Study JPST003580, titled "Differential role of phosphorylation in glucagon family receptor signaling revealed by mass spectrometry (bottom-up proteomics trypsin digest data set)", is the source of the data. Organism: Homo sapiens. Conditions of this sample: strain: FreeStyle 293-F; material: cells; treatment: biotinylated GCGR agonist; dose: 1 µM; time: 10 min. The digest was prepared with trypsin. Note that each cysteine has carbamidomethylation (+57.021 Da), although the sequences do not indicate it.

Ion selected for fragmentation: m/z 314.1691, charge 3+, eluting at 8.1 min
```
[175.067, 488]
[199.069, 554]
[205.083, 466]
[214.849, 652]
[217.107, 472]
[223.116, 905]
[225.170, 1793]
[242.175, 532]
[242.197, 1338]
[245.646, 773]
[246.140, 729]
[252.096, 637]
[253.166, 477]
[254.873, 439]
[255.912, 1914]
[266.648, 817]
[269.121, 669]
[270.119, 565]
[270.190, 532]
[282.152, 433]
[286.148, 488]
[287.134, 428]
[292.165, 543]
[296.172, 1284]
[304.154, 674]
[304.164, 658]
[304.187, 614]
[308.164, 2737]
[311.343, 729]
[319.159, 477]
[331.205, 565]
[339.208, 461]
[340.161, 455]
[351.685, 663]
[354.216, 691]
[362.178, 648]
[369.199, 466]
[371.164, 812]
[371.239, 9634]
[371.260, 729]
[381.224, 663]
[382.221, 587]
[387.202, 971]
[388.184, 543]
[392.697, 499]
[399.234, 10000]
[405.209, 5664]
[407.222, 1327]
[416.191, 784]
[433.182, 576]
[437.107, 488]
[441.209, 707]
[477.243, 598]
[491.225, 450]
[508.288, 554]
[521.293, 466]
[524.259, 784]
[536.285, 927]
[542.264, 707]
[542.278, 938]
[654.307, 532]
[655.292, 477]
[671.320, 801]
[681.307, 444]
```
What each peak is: 304.16 (y2 +ER), 405.21 (y3 +T), 542.26 (y4 +H), 671.32 (y5 +E), 392.70 (y6++ +L), 270.19 (b2 +RL), 399.23 (b3 +E), 536.29 (b4 +H), 286.15 (y2-H2O), 287.13 (y2-NH3), 387.20 (y3-H2O), 388.18 (y3-NH3), 524.26 (y4-H2O), 253.17 (b2-NH3), 381.22 (b3-H2O), 242.20 (a2), 371.24 (a3), 308.16 (parent-H2O+++)
ID: RLEHTER
Probability correct: 98%
Alternative assignments: none in contention
Molecular formula: C38H65N15O13; Error: -3.3 ppm; Bonds covered: 5 of 6; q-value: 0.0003; Taxon: Homo sapiens; Measured neutral mass: 939.485 Da; Stretches of unproven order: E6-R7